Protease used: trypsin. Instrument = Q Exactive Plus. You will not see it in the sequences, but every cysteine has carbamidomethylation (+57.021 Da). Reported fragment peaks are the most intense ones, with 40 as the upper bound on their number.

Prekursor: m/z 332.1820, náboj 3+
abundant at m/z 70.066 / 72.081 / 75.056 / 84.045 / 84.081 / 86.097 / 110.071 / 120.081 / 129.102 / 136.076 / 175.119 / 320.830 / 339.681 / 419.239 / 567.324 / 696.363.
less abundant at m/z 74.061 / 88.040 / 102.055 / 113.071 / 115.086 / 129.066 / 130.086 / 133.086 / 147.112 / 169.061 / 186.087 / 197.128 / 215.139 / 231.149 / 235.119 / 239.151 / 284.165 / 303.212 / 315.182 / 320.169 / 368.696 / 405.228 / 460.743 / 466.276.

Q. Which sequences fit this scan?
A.
- GQLETYKR - 0.99

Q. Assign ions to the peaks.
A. imm(T) at 74.061, imm(E-18) at 84.045, imm(K-17) at 84.081, imm(L/I) at 86.097, imm(E) at 102.055, imm(Y) at 136.076, b2-17 at 169.061, y1 at 175.119, b2 at 186.087, y4^2 at 284.165, y2 at 303.212, y5-18^2 at 339.681, y6^2 at 405.228, y7-17^2 at 460.743, y3 at 466.276, y4 at 567.324, y5 at 696.363

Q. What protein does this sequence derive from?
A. Protein Hook homolog 3 (Hook3, Q8BUK6), residues 366 to 373.